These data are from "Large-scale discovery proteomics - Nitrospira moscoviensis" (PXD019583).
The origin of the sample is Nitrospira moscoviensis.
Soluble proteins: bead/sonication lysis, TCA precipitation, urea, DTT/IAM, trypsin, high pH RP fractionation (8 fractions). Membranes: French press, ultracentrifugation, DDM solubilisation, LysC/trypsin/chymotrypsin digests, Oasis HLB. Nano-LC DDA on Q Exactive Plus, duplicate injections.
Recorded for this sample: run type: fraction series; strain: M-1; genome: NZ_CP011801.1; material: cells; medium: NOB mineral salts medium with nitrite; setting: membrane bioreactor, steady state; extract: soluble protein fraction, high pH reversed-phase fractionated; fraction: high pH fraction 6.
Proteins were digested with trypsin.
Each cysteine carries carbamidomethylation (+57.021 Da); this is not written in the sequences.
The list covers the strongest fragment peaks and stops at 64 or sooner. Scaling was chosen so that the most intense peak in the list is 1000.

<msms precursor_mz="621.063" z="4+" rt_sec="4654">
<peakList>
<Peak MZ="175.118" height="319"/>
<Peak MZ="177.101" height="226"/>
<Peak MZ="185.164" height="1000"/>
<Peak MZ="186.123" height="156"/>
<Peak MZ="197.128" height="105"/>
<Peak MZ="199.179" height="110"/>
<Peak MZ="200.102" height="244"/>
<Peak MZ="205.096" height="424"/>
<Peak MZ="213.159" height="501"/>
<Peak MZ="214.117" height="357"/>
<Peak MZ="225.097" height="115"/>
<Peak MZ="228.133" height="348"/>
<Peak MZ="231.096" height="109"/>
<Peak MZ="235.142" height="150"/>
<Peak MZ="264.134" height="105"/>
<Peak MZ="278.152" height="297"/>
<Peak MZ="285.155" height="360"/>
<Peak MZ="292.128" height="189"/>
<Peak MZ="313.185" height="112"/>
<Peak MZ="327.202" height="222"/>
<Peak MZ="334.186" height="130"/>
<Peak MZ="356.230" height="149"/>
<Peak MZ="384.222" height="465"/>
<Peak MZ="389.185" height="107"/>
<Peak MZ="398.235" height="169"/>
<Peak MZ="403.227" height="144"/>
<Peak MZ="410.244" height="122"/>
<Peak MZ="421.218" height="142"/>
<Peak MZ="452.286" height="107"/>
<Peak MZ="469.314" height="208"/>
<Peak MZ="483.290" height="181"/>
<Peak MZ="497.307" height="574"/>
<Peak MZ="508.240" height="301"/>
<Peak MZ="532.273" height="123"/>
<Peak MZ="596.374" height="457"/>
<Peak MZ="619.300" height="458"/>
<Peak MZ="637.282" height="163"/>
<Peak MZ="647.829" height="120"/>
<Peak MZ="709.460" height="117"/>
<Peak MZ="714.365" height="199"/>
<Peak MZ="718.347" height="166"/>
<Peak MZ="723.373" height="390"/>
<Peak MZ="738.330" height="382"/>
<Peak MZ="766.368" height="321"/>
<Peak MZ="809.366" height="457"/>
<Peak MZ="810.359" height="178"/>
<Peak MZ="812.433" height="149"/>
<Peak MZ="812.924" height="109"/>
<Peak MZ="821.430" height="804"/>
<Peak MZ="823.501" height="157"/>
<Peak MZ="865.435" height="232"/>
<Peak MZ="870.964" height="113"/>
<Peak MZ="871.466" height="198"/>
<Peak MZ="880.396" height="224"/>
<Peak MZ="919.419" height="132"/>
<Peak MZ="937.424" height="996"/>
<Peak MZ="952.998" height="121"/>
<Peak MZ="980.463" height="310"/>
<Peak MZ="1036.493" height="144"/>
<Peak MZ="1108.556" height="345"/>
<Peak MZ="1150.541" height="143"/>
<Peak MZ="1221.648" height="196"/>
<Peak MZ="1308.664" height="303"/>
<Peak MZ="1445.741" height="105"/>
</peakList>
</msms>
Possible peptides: {"FGSSAQYVPVHSIKDVFSEVER": 0.99}
Species: Nitrospira moscoviensis | Precursor neutral mass: 2480.223 Da | Order not fixed by the main ion series: F1-G2, S4-Y7, P9-V10, V20-E21
Peak identities:
| m/z | ion |
|---|---|
| 175.118 | y1 |
| 403.227 | y3 |
| 532.273 | y4 |
| 619.300 | y5 |
| 766.368 | y6 |
| 865.435 | y7 |
| 980.463 | y8 |
| 1108.556 | y9 |
| 1221.648 | y10 |
| 1308.664 | y11 |
| 1445.741 | y12 |
| 723.373 | y12(2+) |
| 821.430 | y14(2+) |
| 870.964 | y15(2+) |
| 205.096 | b2 |
| 292.128 | b3 |
| 1036.493 | b10 |
| 714.365 | y12-18(2+) |
| 812.433 | y14-18(2+) |
| 812.924 | y14-17(2+) |
| 919.419 | b9-18 |
| 177.101 | a2 |
| 264.134 | a3 |
| 197.128 | VP internal |
| 200.102 | AQ internal |
| 225.097 | HS internal |
| 334.186 | PVH internal |
| 421.218 | PVHS internal |
| 871.466 | y15(2+) isotope |
Probable co-eluting peptide: IVGGVAVINVGAATETEMK/3 at m/z 620.33, with b2 213.159, y2 278.152, b4 327.202, b6 497.307, y4 508.240, b7 596.374, y5 637.282, b8 709.460, y6 738.330, y7 809.366, b9 823.501, y9 937.424, y11 1150.541